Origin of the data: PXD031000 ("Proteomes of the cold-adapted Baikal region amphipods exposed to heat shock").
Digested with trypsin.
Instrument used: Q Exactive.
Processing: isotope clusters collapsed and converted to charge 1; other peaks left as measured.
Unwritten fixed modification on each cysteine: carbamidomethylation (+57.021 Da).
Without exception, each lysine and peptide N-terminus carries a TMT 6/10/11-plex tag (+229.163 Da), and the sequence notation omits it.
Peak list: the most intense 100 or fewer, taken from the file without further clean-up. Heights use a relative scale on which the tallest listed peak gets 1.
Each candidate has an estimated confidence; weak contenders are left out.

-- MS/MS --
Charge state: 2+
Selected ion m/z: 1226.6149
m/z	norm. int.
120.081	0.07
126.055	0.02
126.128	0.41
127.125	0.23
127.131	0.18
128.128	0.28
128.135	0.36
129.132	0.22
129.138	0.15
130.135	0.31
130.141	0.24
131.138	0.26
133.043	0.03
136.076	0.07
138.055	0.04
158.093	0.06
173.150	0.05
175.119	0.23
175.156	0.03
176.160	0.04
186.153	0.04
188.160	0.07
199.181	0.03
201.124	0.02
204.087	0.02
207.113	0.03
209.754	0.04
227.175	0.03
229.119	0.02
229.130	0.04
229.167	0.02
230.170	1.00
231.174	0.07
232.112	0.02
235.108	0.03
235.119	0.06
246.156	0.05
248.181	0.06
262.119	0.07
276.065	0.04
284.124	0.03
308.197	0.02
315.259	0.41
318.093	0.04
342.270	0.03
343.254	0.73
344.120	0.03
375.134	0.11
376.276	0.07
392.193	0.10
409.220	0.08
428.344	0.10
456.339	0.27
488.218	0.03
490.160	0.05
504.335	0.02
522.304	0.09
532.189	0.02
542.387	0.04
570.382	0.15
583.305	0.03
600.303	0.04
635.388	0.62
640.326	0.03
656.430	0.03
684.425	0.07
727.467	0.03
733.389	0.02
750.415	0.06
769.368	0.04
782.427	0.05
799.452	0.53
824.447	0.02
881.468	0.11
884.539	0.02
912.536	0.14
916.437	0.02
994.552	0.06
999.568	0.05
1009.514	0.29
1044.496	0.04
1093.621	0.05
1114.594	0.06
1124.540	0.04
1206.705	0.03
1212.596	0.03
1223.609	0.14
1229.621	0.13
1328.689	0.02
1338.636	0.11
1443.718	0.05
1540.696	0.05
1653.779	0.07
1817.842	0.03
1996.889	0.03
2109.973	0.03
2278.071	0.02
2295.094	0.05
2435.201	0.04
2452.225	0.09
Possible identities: {"LLNVNTN[Deamidated]DPPPISGMPEEQ[Deamidated]R": "likely, 70%", "another sequence or form": "unlikely, 30%"}
Measured neutral mass: 2451.215 Da
Fragment matches:
m/z 126.128: reporter ion
m/z 127.125: reporter ion
m/z 127.131: reporter ion
m/z 128.128: reporter ion
m/z 128.135: reporter ion
m/z 129.132: reporter ion
m/z 129.138: reporter ion
m/z 130.135: reporter ion
m/z 130.141: reporter ion
m/z 131.138: reporter ion
m/z 158.093: y(1)-NH3
m/z 175.119: y(1)
m/z 230.170: cleaved tag
m/z 231.174: cleaved tag iso1
m/z 308.197: int(PPI)
m/z 315.259: a(1)
m/z 343.254: b(1)
m/z 428.344: a(2)
m/z 456.339: b(2)
m/z 542.387: a(3)
m/z 570.382: b(3)
m/z 884.539: b(6)
m/z 999.568: b(7)
m/z 1114.594: b(8)
m/z 1338.636: y(12)
m/z 1996.889: y(18)
m/z 2109.973: y(19)
m/z 2452.225: parent